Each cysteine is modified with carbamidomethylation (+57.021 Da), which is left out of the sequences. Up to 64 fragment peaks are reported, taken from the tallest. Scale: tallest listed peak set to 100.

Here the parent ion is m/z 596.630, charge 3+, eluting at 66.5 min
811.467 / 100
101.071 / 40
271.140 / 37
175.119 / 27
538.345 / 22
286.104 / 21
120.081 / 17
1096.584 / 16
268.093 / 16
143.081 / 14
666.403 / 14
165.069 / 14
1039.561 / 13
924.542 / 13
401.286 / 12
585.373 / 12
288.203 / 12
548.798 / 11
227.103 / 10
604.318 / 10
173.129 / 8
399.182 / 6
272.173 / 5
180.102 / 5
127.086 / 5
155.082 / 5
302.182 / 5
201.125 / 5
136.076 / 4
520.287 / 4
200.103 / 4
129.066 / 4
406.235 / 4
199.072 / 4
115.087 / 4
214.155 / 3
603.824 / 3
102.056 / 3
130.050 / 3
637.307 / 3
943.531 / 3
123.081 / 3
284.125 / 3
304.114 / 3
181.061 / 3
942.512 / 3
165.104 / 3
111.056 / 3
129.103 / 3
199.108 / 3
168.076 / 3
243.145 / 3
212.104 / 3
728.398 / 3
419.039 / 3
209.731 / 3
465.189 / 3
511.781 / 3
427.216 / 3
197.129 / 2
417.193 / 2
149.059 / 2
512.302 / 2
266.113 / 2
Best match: [+42.0106]-SSSLM[+15.9949]QGPEFQHILR
Confidence in the match: secure
Mods: acetylation on the N-terminus and oxidation on M5; Chemical formula: C77H122N22O25S; Theoretical neutral mass: 1786.8672 Da; Cleavages seen: 11 of 14; Precursor neutral mass: 1786.868 Da
Assigned peaks: 175.12 y(1), 288.20 y(2), 401.29 y(3), 538.35 y(4), 666.40 y(5), 942.51 y(7), 1039.56 y(8), 520.29 y(8)++, 1096.58 y(9), 548.80 y(9)++, 130.05 b(1), 304.11 b(3), 417.19 b(4), 603.82 y(10)-H2O++, 604.32 y(10)-NH3++, 199.07 b(2)-H2O, 286.10 b(3)-H2O, 102.06 a(1), 266.11 internal GPE-H2O, 284.13 internal GPE, 101.07 imm(Q), 120.08 imm(F)

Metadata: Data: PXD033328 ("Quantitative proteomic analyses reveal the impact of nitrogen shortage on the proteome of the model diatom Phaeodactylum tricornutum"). Species: Phaeodactylum tricornutum. The sample: strain: Pt1 CCMP2561; material: cells; time: 7 days. Proteins were proteolysed with trypsin. Tandem mass spectra were obtained on Q Exactive HF by means of HCD fragmentation.